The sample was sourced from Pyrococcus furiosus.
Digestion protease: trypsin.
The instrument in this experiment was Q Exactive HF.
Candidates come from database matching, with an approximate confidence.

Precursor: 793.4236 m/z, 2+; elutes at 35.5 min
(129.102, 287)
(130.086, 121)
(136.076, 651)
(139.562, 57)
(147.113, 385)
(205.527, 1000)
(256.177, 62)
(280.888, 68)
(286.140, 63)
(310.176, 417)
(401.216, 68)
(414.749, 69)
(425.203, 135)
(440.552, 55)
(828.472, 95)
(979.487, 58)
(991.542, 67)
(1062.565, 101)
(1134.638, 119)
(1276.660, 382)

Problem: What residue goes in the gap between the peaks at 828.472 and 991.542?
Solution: The separation is 163.070, consistent with tyrosine (Y) at residue mass 163.063.

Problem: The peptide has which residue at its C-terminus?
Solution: It is lysine (K).

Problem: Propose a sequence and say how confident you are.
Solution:
1. RVPLFNTYAVDYK (0.99)

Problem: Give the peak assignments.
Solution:
136.08  imm Y
310.18  y2+
147.11  y1+
1276.66  b11+
129.10  y1-H2O+
425.20  y3+
130.09  y1-NH3+
1062.57  b9+
828.47  b7+
991.54  b8+
286.14  internal-AVD
256.18  b2+

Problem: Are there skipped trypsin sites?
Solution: 1 found, after R1.

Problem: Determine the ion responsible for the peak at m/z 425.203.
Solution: m/z 425.203 is identified as y3+, representing the last 3 residues (DYK), charge 1+.

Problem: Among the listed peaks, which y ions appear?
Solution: y1, y2 and y3.